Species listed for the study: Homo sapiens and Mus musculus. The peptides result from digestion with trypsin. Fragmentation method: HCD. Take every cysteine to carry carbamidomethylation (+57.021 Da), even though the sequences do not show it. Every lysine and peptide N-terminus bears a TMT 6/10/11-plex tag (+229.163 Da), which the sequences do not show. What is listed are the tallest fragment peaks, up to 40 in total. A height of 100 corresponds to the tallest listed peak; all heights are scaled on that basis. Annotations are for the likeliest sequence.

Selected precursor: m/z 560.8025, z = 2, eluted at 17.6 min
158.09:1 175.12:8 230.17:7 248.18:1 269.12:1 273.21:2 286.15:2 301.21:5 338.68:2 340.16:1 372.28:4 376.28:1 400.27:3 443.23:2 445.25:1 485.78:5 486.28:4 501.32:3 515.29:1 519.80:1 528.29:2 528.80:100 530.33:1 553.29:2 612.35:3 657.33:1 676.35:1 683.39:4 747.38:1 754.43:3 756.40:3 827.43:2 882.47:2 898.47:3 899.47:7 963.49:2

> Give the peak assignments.
158.09 is y1-NH3, 175.12 is y1, 230.17 is tag ion, 273.21 is a1, 286.15 is y2-NH3, 301.21 is b1, 372.28 is a2, 400.27 is b2, 445.25 is y4, 501.32 is a3, 528.29 is y5-CH4SO, 528.80 is p-CH4SO 2+, 612.35 is b4-CH4SO, 657.33 is y6-CH4SO, 676.35 is b4, 683.39 is b5-CH4SO, 747.38 is b5, 754.43 is b6-CH4SO, 756.40 is y7-CH4SO

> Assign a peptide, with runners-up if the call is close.
AVEM(+15.99)AAQR (0.99)

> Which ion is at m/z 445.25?
m/z 445.25 is identified as y4, representing the last 4 residues (AAQR), charge 1+.

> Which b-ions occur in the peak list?
b1, b2, b4 and b5.